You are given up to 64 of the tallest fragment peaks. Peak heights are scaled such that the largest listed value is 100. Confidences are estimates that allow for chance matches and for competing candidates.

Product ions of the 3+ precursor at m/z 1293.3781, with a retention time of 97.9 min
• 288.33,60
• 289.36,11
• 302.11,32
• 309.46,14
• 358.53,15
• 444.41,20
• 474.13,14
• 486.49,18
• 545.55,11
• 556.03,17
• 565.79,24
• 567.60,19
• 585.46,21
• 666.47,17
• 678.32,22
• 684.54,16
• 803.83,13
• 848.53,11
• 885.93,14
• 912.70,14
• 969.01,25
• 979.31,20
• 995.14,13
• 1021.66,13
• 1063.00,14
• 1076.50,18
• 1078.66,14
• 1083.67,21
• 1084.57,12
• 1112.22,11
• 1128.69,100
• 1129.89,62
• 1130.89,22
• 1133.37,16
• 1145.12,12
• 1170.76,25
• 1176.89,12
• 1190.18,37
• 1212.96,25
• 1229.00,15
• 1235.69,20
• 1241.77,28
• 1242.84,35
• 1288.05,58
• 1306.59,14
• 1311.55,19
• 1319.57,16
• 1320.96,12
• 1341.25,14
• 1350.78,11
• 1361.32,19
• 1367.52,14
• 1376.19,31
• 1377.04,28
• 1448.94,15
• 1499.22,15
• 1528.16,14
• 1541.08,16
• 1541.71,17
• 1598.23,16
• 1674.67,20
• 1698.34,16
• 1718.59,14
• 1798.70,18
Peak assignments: y_2 +IR at 288.33, y_12 at 1128.69, y_13 +I at 1241.77, y_27^2+ at 1341.25, y_32^2+ at 1598.23, y_35^2+ +AAV at 1718.59, b_6 at 585.46, b_7 +V at 684.54, b_11 at 1083.67, b_23^2+ at 1190.18, b_26^2+ +GSL at 1319.57, b_27^2+ +I at 1376.19, b_34^3+ at 1112.22, b_38^3+ at 1235.69, b_7-H2O at 666.47, a_12 at 1170.76
Assignment: VLTEAAVN(deam)GKVDTLDGLKENVIVGSLIPAGTGSLAADIR
Confidence: tentative
Close rivals: VLTEAAVNGKVDTLDGLKEN(deam)VIVGSLIPAGTGSLAADIR, speculative
The fragments leave the site open.

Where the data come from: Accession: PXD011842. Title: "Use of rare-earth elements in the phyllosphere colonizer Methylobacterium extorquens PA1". Derived from Methylorubrum extorquens PA1. Sample conditions: strain: PA1; material: bacterial cells. enzyme=trypsin. Instrument and fragmentation method: Orbitrap Fusion, HCD. Low-resolution MS/MS; allow 0.5 m/z on fragment masses.